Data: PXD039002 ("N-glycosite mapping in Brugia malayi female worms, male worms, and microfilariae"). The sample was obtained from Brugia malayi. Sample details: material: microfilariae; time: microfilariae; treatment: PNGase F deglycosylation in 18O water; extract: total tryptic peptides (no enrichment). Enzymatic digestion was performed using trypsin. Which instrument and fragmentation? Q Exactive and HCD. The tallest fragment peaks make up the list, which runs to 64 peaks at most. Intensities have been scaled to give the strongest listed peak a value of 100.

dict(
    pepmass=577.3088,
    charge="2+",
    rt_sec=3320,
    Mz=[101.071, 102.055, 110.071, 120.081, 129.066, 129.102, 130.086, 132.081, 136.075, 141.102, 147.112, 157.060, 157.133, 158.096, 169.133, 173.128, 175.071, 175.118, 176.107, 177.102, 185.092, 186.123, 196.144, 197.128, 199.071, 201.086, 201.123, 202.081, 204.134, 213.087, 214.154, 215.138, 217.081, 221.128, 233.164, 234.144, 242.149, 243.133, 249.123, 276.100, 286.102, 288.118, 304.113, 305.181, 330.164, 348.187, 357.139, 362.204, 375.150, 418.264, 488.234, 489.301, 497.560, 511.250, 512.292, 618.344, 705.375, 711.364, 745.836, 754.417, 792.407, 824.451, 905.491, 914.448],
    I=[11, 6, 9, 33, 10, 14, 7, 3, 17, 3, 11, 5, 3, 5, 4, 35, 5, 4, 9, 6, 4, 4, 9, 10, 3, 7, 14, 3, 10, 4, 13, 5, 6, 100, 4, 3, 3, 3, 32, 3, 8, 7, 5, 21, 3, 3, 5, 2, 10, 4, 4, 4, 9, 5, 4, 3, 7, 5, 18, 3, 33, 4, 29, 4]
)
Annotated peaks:
147.112 → y1 +K
204.134 → y2 +G
305.181 → y3 +T
418.264 → y4 +I
489.301 → y5 +A
618.344 → y6 +E
705.375 → y7 +S
792.407 → y8 +S
905.491 → y9 +I
249.123 → b2 +TF
362.204 → b3 +I
129.102 → y1-H2O
130.086 → y1-NH3
186.123 → y2-H2O
221.128 → a2
157.060 → internal-SS-H2O
173.128 → internal-IS-CO
175.071 → internal-SS
197.128 → internal-IT-H2O
199.071 → internal-SE-H2O
201.086 → internal-EA
201.123 → internal-IS
215.138 → internal-IT
217.081 → internal-SE
286.102 → internal-SSE-H2O
288.118 → internal-SEA
304.113 → internal-SSE
375.150 → internal-SSEA
102.055 → imm. E
120.081 → imm. F
Best candidate: TFISSEAITGK [0.99]
Molecular formula: C51H84N12O18
Calculated mass: 1152.6027 Da
Explained intensity: 69%
Bonds covered: 9 of 10
From protein: Trehalose-phosphatase (Bm1_08695, A8NS89)
Neutral mass: 1152.603 Da
Stretches of unproven order: T1-F2